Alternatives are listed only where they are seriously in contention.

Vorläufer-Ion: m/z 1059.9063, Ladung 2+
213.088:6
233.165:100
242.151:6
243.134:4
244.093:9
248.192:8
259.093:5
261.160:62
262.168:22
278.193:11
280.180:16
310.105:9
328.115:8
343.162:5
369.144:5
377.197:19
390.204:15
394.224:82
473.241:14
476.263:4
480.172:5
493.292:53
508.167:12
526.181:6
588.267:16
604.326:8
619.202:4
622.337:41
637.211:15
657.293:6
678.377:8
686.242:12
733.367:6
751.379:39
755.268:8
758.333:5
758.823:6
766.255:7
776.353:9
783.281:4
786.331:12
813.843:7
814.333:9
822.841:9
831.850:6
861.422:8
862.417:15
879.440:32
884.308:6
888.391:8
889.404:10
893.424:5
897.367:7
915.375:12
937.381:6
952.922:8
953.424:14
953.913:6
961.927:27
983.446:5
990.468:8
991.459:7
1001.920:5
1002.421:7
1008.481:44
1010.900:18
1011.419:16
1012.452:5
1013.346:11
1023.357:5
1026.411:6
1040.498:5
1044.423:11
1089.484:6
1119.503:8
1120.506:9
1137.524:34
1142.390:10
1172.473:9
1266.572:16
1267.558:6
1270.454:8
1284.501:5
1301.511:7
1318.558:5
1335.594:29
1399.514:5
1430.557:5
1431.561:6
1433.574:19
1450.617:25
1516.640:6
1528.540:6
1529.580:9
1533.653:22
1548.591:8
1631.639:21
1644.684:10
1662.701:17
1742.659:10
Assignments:
- 233.165: a2
- 243.134: internal-LE
- 244.093: internal-NE
- 259.093: internal-EE
- 261.160: b2
- 262.168: y2-H2O
- 280.180: y2
- 343.162: internal-EVN
- 377.197: y3-NH3
- 390.204: b3
- 394.224: y3
- 473.241: b4-H3PO4
- 476.263: y4-NH3
- 493.292: y4
- 588.267: b5-H3PO4
- 604.326: y5-H2O
- 622.337: y5
- 686.242: b5
- 733.367: y6-H2O
- 751.379: y6
- 755.268: b6-H3PO4
- 861.422: y7-H2O
- 862.417: y7-NH3
- 879.440: y7
- 884.308: b7-H3PO4
- 937.381: y15-H3PO4++
- 990.468: y8-H2O
- 991.459: y8-NH3
- 1008.481: y8
- 1013.346: b8-H3PO4
- 1119.503: y9-H2O
- 1120.506: y9-NH3
- 1137.524: y9
- 1142.390: b9-H3PO4
- 1266.572: y10
- 1270.454: b10-H3PO4
- 1335.594: y11-H3PO4
- 1433.574: y11
- 1450.617: y12-H3PO4
- 1528.540: b12-H3PO4
- 1548.591: y12
- 1631.639: y13-H3PO4
Possible sequences:
1) FLET[+79.9663]DS[+79.9663]EEEQEEVNEK[+4.0251] (confidence 99%)
Formula: C81H121[2H]4N19O43P2
Calculated mass: 2117.7905 Da
Matched intensity: 64%
Cleavages seen: 13 of 15
Protein: Nucleolar protein 8 (NOL8, Q76FK4)
Precursor neutral mass: 2117.798 Da

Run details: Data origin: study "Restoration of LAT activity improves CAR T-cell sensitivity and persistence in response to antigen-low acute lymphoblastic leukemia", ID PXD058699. Sampled organism(s): Homo sapiens. Digestion protease: trypsin. The mass spectrometer used was Q Exactive HF-X, with HCD as the fragmentation method.